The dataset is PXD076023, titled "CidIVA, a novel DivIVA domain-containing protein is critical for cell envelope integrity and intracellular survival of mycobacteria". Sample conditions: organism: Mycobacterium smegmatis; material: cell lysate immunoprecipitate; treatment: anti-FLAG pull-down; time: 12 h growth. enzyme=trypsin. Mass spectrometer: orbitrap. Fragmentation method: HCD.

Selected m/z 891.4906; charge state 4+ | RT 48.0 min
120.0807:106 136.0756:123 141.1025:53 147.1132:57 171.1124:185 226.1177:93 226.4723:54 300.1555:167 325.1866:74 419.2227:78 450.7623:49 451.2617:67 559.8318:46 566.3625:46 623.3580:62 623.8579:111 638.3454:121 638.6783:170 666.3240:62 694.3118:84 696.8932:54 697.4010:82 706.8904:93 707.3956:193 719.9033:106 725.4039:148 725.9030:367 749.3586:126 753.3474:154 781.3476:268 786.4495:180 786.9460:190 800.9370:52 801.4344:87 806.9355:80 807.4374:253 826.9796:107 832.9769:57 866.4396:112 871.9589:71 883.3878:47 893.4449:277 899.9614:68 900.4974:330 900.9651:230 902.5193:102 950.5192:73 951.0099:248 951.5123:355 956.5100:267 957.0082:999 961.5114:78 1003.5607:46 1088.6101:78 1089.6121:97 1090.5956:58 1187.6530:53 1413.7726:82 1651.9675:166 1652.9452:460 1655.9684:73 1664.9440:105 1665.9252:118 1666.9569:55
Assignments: 450.7623 [y8++]; 1088.6101 [y10]; 1187.6530 [y11]; 706.8904 [y13++]; 786.4495 [y20+++]; 171.1124 [b2]; 300.1555 [b3]; 1664.9440 [y15-NH3]; 832.9769 [y15-NH3++]; 120.0807 [Imm-F]; 136.0756 [Imm-Y]; 1089.6121 [y10 isotope]
Leading candidate: LGEYGFQNALIVRYTRK(ac)VPQVSTPTLVEVSR
Confidence: 60%
Neutral mass: 3561.933 Da